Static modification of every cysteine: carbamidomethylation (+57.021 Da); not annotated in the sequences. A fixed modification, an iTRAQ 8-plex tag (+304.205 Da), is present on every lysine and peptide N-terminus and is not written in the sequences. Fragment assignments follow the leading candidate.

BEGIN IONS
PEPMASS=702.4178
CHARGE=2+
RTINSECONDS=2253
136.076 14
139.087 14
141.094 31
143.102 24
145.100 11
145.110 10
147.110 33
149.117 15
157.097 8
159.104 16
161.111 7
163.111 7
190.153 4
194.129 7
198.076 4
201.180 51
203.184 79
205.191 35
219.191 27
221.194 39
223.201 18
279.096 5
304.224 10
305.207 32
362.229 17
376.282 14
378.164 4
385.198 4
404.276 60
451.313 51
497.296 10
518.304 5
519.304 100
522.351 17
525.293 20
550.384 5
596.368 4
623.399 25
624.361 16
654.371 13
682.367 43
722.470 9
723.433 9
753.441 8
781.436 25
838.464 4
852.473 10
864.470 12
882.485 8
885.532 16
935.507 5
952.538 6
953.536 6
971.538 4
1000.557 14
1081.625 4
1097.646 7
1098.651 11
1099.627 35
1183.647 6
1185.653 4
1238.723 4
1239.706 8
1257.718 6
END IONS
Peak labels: 451.313 y1+ +K, 522.351 y2+ +A, 623.399 y3+ +T, 722.470 y4+ +V, 885.532 y5+ +Y, 1000.557 y6+ +D, 404.276 b1+ +V, 519.304 b2+ +D, 682.367 b3+ +Y, 781.436 b4+ +V, 882.485 b5+ +T, 864.470 b5-H2O+, 935.507 b6-H2O+, 376.282 a1+, 654.371 a3+, 753.441 a4+, 378.164 internal DYV, 136.076 Imm-Y
Best hit: VDYVTAK 99%
Formula: C50[13C]14H106N14[15N]2O18
Calculated mass: 1402.8281 Da
Explained intensity: 39%
Precursor neutral mass: 1402.821 Da
Order taken from the database: none

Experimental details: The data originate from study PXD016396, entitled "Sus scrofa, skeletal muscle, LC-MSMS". Species sampled: Sus scrofa domesticus. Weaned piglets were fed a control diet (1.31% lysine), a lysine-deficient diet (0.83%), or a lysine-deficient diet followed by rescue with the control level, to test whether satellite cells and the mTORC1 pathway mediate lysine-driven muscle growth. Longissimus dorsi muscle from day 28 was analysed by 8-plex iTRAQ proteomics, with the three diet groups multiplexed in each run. The sample: run type: fraction series; strain: Duroc x Landrace x Large White crossbred; material: longissimus dorsi skeletal muscle; multiplexed diets: control (1.31% lysine), lysine deficiency (0.83% lysine), lysine rescue, pooled reference; fraction: 12. Enzyme: trypsin. Recorded with HCD fragmentation (instrument: Orbitrap Fusion).